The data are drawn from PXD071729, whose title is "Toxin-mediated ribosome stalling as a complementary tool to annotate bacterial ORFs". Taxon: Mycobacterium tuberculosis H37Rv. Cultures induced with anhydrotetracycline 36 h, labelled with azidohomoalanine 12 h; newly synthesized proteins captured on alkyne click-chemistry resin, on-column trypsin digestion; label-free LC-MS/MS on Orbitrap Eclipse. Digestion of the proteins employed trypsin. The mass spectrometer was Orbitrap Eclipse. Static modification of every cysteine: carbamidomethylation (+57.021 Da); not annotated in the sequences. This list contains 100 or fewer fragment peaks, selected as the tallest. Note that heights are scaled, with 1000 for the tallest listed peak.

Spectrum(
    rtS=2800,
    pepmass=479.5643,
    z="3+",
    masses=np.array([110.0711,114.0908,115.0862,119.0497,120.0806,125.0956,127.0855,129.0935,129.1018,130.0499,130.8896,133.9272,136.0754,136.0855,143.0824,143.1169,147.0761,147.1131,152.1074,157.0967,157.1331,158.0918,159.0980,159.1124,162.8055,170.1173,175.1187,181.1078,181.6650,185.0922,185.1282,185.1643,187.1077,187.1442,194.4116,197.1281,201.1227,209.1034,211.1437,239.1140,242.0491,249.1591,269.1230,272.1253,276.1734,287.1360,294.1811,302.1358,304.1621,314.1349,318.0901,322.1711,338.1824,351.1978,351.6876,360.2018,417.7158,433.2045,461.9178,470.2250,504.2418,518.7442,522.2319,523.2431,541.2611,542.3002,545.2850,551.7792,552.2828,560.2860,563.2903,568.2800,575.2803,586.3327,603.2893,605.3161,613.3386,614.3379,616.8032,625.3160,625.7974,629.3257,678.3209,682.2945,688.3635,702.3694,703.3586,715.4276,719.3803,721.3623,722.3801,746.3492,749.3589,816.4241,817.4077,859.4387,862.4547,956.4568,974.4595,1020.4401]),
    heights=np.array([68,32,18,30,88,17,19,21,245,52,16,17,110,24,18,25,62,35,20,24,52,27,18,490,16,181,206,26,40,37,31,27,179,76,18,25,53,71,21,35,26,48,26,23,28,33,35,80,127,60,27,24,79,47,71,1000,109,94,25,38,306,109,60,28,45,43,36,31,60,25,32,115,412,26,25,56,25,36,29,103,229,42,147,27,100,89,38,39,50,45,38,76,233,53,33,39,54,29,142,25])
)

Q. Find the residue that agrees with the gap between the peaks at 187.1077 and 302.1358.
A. A residue mass of 115.0269, that of aspartate (D), matches the observed gap of 115.0281.

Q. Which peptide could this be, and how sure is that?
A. SVDVSDDPSGFRR
Estimated confidence: 99%

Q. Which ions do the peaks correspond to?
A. 360.2018 y6^2, 159.1124 a2, 625.7974 y11^2, 175.1187 y1, 187.1077 b2, 568.2800 y10^2, 518.7442 y9^2, 417.7158 y7^2, 702.3694 y6-NH3, 120.0806 Imm-F, 302.1358 b3, 351.6876 y6-NH3^2, 605.3161 y5-NH3, 351.1978 y6-H2O^2, 470.2250 b5-H2O, 545.2850 int. PSGFR, 158.0918 y1-NH3
Likely co-fragmented peptide: AHPSEVGALAAEER, charge 3, m/z 479.58; its peaks: 209.1034 b2, 304.1621 y2, 433.2045 y3, 504.2418 y4, 522.2319 b5, 575.2803 y5, 678.3209 b7, 688.3635 y6, 749.3589 b8, 816.4241 y8